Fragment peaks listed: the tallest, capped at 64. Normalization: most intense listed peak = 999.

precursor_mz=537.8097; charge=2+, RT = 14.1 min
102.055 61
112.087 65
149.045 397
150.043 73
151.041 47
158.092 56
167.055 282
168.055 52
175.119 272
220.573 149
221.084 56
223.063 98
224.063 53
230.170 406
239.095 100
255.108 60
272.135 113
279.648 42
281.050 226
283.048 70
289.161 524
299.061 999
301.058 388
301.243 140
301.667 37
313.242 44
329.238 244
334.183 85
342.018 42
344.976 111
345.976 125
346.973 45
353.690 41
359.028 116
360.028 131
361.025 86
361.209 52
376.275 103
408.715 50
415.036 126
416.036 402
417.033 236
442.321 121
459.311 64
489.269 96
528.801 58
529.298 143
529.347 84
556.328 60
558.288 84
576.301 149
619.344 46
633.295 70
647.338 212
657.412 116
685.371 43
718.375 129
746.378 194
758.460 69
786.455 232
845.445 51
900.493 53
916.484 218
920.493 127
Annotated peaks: 175.12: y(1) | 289.16: y(2) | 633.30: y(5) | 746.38: y(6) | 329.24: b(1) | 442.32: b(2) | 657.41: b(4) | 786.46: b(5) | 900.49: b(6) | 158.09: y(1)-NH3 | 272.14: y(2)-NH3 | 301.24: a(1) | 758.46: a(5) | 528.80: prec-H2O 2+ | 529.30: prec-NH3 2+ | 102.06: imm E | 112.09: imm R-NH3 | 230.17: whole tag
Candidate sequences:
* [+229.1629]-VLSQENR - 99%
PTMs: a TMT 6/10/11-plex tag on the N-terminus
Formula: C42[13C]4H80N13[15N]O15
Theoretical neutral mass: 1073.6032 Da
Precursor mass error: +1.5 ppm
Explained intensity: 32%
Cleavages seen: 5 of 6
Protein: MmgE/PrpD family protein (DQK91_02570, A0A6P1ZNL8)
Taxon: Oceanidesulfovibrio marinus
Order not fixed by the main ion series: S3-Q4

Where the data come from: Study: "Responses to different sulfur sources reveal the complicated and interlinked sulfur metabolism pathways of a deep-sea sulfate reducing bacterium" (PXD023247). Biological source: Oceanidesulfovibrio marinus. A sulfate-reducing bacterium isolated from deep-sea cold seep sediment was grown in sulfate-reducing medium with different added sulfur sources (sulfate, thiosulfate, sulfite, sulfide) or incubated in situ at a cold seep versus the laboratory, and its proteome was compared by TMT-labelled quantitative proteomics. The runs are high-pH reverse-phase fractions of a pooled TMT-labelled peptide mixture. Recorded for this sample: run type: fraction series; strain: CS1; material: cells. The proteins underwent trypsin digestion. The fragmentation method was HCD, and the measurements were made on Q Exactive Plus.